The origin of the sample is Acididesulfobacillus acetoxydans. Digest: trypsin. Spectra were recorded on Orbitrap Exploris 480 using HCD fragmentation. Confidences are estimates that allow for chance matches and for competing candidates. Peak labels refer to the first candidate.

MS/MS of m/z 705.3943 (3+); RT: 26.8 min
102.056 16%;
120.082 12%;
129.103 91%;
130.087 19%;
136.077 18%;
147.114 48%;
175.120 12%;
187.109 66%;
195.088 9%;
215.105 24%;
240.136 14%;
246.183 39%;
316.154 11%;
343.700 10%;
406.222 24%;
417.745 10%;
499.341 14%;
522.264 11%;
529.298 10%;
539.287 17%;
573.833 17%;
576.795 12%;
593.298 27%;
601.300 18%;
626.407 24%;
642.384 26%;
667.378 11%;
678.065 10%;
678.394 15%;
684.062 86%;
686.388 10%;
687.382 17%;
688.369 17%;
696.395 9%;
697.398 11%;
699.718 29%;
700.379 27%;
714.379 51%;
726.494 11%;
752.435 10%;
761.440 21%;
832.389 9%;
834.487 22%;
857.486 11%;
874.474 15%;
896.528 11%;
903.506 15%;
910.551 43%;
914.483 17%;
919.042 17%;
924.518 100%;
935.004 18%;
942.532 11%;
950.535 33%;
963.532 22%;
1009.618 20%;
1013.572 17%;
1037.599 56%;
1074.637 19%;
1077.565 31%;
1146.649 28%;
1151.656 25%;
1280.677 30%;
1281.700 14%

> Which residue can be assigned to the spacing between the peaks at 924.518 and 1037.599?
Gap of 113.081 observed, consistent with residue mass 113.084 for leucine or isoleucine (L/I).

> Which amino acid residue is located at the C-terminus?
That is lysine (K).

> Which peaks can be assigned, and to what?
147.114 -> y1, 246.183 -> y2, 522.264 -> y4, 593.298 -> y5, 834.487 -> y7, 417.745 -> y7(2+), 963.532 -> y8, 1077.565 -> y9, 539.287 -> y9(2+), 950.535 -> y16(2+), 215.105 -> b2, 316.154 -> b3, 601.300 -> b5, 714.379 -> b6, 406.222 -> b7(2+), 924.518 -> b8, 1037.599 -> b9, 1151.656 -> b10, 1280.677 -> b11, 761.440 -> b13(2+), 935.004 -> b16(2+), 129.103 -> y1-H2O, 130.087 -> y1-NH3, 529.298 -> y5-CH4SO, 642.384 -> y6-CH4SO, 688.369 -> y6-H2O, 1013.572 -> y9-CH4SO, 696.395 -> b12-NH3(2+), 752.435 -> b13-H2O(2+), 187.109 -> a2, 686.388 -> a6, 896.528 -> a8, 684.062 -> parent-CH4SO(3+), 699.718 -> parent-NH3(3+), 102.056 -> immonium E

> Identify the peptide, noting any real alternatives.
DVTERLPLINEKLAM[+15.9949]EVK
Estimated confidence: confident